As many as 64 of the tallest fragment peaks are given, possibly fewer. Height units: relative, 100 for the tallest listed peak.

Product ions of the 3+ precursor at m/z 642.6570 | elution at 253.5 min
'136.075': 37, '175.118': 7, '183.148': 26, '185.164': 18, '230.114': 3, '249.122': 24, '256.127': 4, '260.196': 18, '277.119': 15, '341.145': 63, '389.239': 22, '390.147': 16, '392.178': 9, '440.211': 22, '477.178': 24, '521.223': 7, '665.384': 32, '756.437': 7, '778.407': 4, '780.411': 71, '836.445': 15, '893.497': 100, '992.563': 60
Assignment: EFMSPDQVVIDYIELK [90%]
Mods: none | Monoisotopic mass: 1924.9492 Da | Precursor mass error: -0.0 ppm | Bonds covered: 7 of 15 | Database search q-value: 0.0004
Annotation:
'136.075': 37 <immonium Y>, '175.118': 7 <none>, '183.148': 26 <none>, '185.164': 18 <none>, '230.114': 3 <none>, '249.122': 24 <a2>, '256.127': 4 <none>, '260.196': 18 <y2>, '277.119': 15 <b2>, '341.145': 63 <internal PDQ>, '389.239': 22 <y3>, '390.147': 16 <b3-H2O>, '392.178': 9 <internal IDY>, '440.211': 22 <internal PDQV>, '477.178': 24 <b4-H2O>, '521.223': 7 <internal DYIE>, '665.384': 32 <y5>, '756.437': 7 <none>, '778.407': 4 <none>, '780.411': 71 <y6>, '836.445': 15 <none>, '893.497': 100 <y7>, '992.563': 60 <y8>

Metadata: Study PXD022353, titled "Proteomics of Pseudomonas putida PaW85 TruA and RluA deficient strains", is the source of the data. The sample material stems from Pseudomonas putida KT2440. The digest was prepared with trypsin. Recorded on LTQ Orbitrap XL.